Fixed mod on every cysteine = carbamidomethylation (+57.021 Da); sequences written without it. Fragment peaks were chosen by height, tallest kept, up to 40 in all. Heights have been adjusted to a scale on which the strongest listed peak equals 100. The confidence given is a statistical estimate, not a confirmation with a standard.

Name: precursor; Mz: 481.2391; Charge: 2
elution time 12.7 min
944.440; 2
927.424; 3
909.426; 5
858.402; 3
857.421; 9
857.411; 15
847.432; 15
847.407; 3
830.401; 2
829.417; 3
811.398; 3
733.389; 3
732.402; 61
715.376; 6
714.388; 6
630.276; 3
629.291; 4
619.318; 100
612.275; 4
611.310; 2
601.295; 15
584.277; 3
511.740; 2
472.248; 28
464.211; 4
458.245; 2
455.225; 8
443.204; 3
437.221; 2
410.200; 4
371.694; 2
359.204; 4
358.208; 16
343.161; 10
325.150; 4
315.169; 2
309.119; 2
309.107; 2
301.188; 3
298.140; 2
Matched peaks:
301.188 y3
315.169 a3
325.150 b3-18
343.161 b3
358.208 y4
455.225 y5-17
472.248 y5
619.318 y6
715.376 y7-17
732.402 y7
829.417 y8-18
830.401 y8-17
847.432 y8
Suggested sequence: NDIFNGPGK
ID confidence: 99%
PTMs: none
Calculated monoisotopic mass: 960.4665 Da
Precursor error: -3.0 ppm
From protein: TonB-dependent receptor (CC_0210, Q9ABL7)
Location: 255-263
Species: Caulobacter vibrioides
Measured neutral mass: 960.464 Da
Order not shown by the fragments: P7-K9

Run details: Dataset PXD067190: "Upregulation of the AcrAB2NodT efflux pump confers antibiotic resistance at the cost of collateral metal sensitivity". Organism of origin: Caulobacter vibrioides. Recorded for this sample: material: whole cells (total protein fraction). The protein sample was treated with trypsin for digestion. Which instrument? timsTOF Pro.